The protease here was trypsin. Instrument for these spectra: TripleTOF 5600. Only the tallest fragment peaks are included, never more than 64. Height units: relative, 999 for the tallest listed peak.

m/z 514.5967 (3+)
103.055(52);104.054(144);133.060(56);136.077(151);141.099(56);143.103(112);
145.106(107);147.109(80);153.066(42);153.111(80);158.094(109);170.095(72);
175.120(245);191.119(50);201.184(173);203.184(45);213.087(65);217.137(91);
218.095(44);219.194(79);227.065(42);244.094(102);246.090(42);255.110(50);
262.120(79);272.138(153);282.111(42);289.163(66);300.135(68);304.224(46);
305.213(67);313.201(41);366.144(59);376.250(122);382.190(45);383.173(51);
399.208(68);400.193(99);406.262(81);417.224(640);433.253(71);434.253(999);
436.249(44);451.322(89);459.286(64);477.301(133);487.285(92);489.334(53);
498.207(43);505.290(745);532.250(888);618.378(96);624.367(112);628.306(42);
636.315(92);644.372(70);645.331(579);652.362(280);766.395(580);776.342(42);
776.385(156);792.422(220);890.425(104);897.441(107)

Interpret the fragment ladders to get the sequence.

In neutral form, the 3+ precursor at m/z 514.5967 has a mass of 1540.768 Da.

Here is the y series, read from the C-terminus and starting from water plus a proton (19.018):
y1 175.120: +156.102 = R
y2 289.163: +114.043 = N
y3 417.224: +128.061 = Q
y4 532.250: +115.026 = D
y5 645.331: +113.081 = L/I
y6 776.385: +131.054 = M
y7 890.425: +114.040 = N
From the final y ion to the whole peptide (MH+): 651.35 = a gap, not read here

The b ladder begins at 1.007 (a proton) and is read from the N-terminus:
b1 434.253: +433.246 = E with the terminal +304.21
b2 505.290: +71.037 = A
b3 652.362: +147.072 = F
b4 766.395: +114.033 = N
b5 897.441: +131.046 = M

Assigned peptide [iTRAQ8plex]-EAFNMIDQNR, theoretical mass 1540.761 Da. Note that the steps do not separate L from I.

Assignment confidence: near certain
Annotation: 175.120 is y1, 289.163 is y2, 417.224 is y3, 532.250 is y4, 645.331 is y5, 776.385 is y6, 890.425 is y7, 434.253 is b1, 505.290 is b2, 652.362 is b3, 766.395 is b4, 897.441 is b5, 158.094 is y1-17, 272.138 is y2-17, 399.208 is y3-18, 400.193 is y3-17, 628.306 is y5-17, 487.285 is b2-18, 406.262 is a1, 477.301 is a2, 624.367 is a3, 218.095 is internal NM-28, 244.094 is internal DQ, 246.090 is internal NM, 262.120 is internal FN, 104.054 is imm. M, 305.213 is cleaved tag